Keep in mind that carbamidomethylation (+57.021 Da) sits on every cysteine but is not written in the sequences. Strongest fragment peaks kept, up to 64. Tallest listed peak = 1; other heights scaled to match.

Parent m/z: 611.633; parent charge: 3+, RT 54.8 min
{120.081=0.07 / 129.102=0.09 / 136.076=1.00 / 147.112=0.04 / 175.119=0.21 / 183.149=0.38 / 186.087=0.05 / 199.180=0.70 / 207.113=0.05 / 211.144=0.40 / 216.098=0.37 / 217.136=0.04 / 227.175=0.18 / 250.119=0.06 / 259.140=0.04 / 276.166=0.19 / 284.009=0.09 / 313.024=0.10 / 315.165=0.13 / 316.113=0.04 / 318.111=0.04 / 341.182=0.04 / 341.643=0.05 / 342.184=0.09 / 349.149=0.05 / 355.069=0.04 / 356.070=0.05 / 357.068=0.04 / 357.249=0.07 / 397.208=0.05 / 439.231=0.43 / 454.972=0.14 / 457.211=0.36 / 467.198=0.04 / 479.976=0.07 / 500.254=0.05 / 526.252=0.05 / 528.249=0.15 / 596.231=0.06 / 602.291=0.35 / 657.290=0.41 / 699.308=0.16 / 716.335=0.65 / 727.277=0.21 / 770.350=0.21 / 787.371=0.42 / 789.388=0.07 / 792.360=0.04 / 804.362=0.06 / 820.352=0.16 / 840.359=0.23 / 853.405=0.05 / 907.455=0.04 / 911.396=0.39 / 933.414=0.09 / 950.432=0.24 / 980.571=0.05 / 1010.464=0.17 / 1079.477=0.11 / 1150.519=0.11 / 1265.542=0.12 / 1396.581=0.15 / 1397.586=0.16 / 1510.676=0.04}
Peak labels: immonium Y (136.076), y1 (175.119), internal IP-28 (183.149), internal AN (186.087), a2 (199.180), internal IP (211.144), b2 (227.175), y2-17 (259.140), y2 (276.166), internal DAE (316.113), internal MDA (318.111), internal PLM (342.184), internal YAN (349.149), y3 (439.231), internal PLMD (457.211), internal PLMDA (528.249), y4 (602.291), internal PLMDAE (657.290), y5-17 (699.308), y5 (716.335), y6-17 (770.350), y6 (787.371), y7-17 (933.414), y7 (950.432), y8 (1079.477), y9 (1150.519), y10 (1265.542), y11 (1396.581), y11 13C (1397.586)
Possible peptides:
  LIPLMDAEYANYYTR: 0.99
PTMs: none
Calculated mass: 1831.8815 Da
Protein match: Splicing factor 3B subunit 1 (SF3B1, O75533)
Location: 753-767
Protein's organism: Homo sapiens
Measured neutral mass: 1831.877 Da

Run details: The sample was obtained from Homo sapiens. MS2 fragmentation method: HCD.